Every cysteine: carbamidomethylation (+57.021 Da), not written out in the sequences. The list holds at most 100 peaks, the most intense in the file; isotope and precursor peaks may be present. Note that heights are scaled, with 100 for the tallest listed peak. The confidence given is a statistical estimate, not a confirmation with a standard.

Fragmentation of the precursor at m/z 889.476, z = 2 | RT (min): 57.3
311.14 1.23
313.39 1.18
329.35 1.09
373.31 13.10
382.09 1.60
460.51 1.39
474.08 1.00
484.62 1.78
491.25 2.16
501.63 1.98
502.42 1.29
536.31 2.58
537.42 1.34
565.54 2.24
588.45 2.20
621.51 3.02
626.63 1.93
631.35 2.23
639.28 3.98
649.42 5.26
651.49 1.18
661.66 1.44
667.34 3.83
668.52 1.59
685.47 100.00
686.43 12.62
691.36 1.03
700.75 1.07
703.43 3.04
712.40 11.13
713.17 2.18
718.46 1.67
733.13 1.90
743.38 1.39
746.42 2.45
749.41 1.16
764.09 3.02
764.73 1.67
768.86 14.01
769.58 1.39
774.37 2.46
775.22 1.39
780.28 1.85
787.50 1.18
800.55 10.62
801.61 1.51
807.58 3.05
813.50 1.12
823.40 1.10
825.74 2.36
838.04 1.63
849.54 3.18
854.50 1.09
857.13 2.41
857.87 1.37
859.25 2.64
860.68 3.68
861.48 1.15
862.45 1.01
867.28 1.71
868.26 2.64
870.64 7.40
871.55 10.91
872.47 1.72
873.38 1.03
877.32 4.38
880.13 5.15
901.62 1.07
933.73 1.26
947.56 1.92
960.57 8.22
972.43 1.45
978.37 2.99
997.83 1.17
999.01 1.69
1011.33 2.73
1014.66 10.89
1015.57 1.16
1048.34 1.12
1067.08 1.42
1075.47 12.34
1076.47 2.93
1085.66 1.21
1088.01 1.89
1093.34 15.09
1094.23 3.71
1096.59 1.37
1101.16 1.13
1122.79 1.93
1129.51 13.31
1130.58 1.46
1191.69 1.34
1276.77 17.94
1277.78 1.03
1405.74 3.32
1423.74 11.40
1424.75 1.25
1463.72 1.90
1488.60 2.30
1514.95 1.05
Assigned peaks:
* 373.31 = y3
* 588.45 = y5
* 685.47 = y6
* 800.55 = y7
* 1014.66 = y9
* 1129.51 = y10
* 565.54 = y10++
* 1276.77 = y11
* 1423.74 = y12
* 712.40 = y12++
* 768.86 = y13++
* 825.74 = y14++
* 649.42 = b6
* 1093.34 = b10
* 667.34 = y6-H2O
* 631.35 = b6-H2O
* 746.42 = b7-H2O
* 960.57 = b9-H2O
* 1075.47 = b10-H2O
* 621.51 = a6
* 849.54 = a8
* 686.43 = y6 isotope
* 801.61 = y7 isotope
* 1015.57 = y9 isotope
* 1076.47 = b10-H2O isotope
* 1094.23 = b10 isotope
* 1130.58 = y10 isotope
* 1424.75 = y12 isotope
Call: AGLIFFDLTDPSKPTR
Confidence: 99%
Molecular formula: C82H128N20O24
Bond coverage: 10 of 15
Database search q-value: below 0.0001
Residues whose order the peaks leave open: A1-G2, L8-T9, S12-K13, P14-R16

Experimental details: The biological material was derived from Verticillium longisporum. The sample: strain: Vl43; material: culture supernatant (exoproteome); medium: simulated xylem medium; time: 4 days in test medium after 4 days pre-culture. Cleaved with trypsin. Instrument used: LTQ Orbitrap Velos. Fragmentation used: CID. MS2 resolution: low (0.5 m/z tolerance).